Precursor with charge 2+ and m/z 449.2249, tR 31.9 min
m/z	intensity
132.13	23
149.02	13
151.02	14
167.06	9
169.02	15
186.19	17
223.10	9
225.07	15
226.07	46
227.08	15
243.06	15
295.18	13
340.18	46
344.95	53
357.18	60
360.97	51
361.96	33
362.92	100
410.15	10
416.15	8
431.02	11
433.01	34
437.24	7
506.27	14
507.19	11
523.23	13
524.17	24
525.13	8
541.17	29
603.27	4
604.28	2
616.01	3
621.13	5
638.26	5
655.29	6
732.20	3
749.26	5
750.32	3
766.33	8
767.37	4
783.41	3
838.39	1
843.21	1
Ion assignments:
y1 132.13
y6 655.29
b2 186.19
b3 243.06
b8 766.33
b2-NH3 169.02
b3-H2O 225.07
b3-NH3 226.07
b5-NH3 437.24
b7-NH3 621.13
b8-NH3 749.26
y3-NH3 or b4-NH3 340.18
y3 or b4 357.18
b6-H2O or y5-H2O 523.23
b6-NH3 or y5-NH3 524.17
y5 or b6 541.17
b8 isotope 767.37
Best hit: ANGNPSPQL - 99%
Elemental formula: C37H60N12O14
Calculated monoisotopic mass: 896.4352 Da
Backbone bonds with an ion: 3 of 8
Order not shown by the fragments: A1-N2, N4-Q8

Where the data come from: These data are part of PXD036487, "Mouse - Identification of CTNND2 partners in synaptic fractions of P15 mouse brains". Species: Mus musculus. Experimental condition: strain: Swiss; material: brain synaptic membrane fraction; time: postnatal day 15. Peptides were produced with trypsin as the protease. Acquisition details: instrument Orbitrap Fusion, fragmentation HCD. Fragments were measured at unit resolution, so match them within 0.5 m/z.